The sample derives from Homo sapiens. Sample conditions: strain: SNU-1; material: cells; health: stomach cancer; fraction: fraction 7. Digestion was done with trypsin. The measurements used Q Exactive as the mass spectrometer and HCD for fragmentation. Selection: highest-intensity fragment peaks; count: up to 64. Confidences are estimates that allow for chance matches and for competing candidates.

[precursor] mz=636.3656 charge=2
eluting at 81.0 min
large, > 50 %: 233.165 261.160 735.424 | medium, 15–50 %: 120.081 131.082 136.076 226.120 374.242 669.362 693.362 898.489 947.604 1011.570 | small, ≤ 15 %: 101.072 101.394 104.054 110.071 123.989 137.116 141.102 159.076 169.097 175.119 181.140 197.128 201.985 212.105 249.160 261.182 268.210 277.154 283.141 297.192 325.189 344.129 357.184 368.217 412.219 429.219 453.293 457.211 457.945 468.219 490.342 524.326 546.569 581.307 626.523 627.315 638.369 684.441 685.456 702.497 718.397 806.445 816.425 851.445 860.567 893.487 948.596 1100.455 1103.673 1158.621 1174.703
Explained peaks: 268.210: y2, 453.293: y4, 524.326: y5, 638.369: y6, 735.424: y7, 368.217: y7^2, 898.489: y8, 1011.570: y9, 1158.621: y10, 261.160: b2, 374.242: b3, 137.116: y1-18, 718.397: y7-17, 233.165: a2, 212.105: int(PN), 249.160: int(LY-28), 277.154: int(LY), 283.141: int(PNA), 468.219: int(PNAGQ), 581.307: int(PNAGQL), 101.072: imm(Q), 120.081: imm(F), 136.076: imm(Y)
Rank 1: IFLYPNAGQLK[+8.0142], probability 99%
Calculated monoisotopic mass: 1270.7165 Da; Explained intensity: 60%; Cleavages seen: 8 of 10; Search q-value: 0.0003; From protein: Mitochondrial intermediate peptidase (MIPEP, Q99797); Protein positions: 270-280; Organism: Homo sapiens